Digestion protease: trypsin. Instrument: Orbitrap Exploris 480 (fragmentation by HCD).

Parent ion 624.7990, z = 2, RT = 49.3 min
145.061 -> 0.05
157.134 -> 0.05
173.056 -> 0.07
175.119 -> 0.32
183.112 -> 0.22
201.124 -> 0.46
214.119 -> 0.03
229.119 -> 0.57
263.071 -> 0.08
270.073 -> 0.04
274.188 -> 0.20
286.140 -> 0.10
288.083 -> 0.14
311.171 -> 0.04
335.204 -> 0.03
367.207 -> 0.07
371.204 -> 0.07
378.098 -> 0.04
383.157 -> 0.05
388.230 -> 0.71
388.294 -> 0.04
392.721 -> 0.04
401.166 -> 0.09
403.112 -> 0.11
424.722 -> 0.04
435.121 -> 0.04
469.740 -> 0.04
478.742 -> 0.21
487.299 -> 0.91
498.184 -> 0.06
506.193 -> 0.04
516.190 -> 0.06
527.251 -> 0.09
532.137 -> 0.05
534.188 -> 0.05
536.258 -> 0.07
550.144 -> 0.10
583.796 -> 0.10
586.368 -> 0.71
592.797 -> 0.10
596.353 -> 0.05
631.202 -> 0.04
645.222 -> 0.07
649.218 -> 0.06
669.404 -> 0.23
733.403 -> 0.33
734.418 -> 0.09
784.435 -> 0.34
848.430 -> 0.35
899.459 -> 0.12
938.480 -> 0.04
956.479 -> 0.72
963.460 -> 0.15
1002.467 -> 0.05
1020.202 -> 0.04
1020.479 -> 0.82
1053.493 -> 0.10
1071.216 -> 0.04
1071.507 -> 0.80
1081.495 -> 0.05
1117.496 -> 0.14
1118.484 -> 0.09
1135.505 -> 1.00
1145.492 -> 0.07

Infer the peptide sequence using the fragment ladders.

The precursor m/z of 624.7990 at charge 2+ translates to a neutral mass of 1247.583 Da.

y series, C-terminal end first, starting from the mass of water plus a proton (19.018):
y1 175.119: +156.101 = R
y2 274.188: +99.069 = V
y3 388.230: +114.042 = N
y4 487.299: +99.069 = V
y5 586.368: +99.069 = V
y6 733.403: +147.035 = M(+15.99)
y7 848.430: +115.027 = D
y8 963.460: +115.030 = D
y9 1020.479: +57.019 = G
y10 1135.505: +115.026 = D
Beyond the last y ion, up to the whole peptide (MH+): 113.09 = L/I

Reading from the N-terminal end, the b series starts at a proton (1.007):
b2 229.119: +228.112 = a gap (could be D + L/I, or E + V, or M + P, in either order)
b3 286.140: +57.021 = G
b4 401.166: +115.026 = D
b5 516.190: +115.024 = D

The match is the peptide IDGDDM[+15.9949]VVNVR. Its calculated mass is 1247.582 Da. Caveat: nothing in these steps tells L from I.

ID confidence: very high
Matched peaks:
mz,ion
145.061,int DG-CO
173.056,int DG
175.119,y1
201.124,a2
214.119,int VN
229.119,b2
263.071,int DM[+15.9949]
274.188,y2
286.140,b3
288.083,int DGD
335.204,y6-CH4SO(2+)
367.207,y6(2+)
371.204,y3-NH3
378.098,int DDM[+15.9949]
383.157,b4-H2O
388.230,y3
392.721,y7-CH4SO(2+)
401.166,b4
403.112,int DGDD
424.722,y7(2+)
435.121,int GDDM[+15.9949]
487.299,y4
498.184,b5-H2O
516.190,b5
586.368,y5
592.797,prec-CH4SO(2+)
645.222,b6-H2O
669.404,y6-CH4SO
733.403,y6
784.435,y7-CH4SO
848.430,y7
899.459,y8-CH4SO
956.479,y9-CH4SO
963.460,y8
1002.467,y9-H2O
1020.479,y9
1071.507,y10-CH4SO
1117.496,y10-H2O
1118.484,y10-NH3
1135.505,y10